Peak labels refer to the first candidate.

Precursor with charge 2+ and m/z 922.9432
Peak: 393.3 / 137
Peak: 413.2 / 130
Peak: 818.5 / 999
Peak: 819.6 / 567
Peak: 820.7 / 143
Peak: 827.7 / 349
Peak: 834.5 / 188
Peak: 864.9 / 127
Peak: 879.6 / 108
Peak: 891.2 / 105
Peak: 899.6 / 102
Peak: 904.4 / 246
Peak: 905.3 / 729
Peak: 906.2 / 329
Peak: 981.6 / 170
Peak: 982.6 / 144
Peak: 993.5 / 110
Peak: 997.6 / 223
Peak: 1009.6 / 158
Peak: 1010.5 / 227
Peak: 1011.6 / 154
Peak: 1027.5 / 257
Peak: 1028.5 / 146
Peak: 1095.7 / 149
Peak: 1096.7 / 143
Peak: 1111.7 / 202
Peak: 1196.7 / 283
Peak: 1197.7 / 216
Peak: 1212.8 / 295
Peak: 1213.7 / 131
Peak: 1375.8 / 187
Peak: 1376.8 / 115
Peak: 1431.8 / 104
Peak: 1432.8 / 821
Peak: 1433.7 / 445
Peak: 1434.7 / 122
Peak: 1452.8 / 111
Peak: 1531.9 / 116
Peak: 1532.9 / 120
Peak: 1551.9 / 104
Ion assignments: nothing assigned
Best candidate: no peptide assigned
Precursor neutral mass: 1843.872 Da

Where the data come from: Organism(s): Homo sapiens. Sample conditions: strain: HEK293T; material: cells; treatment: bait: MALAT1-targeting guide RNA; method: CARPID proximity labelling, LC-MS/MS. Protease: trypsin. Fragments were measured at unit resolution, so match them within 0.5 m/z.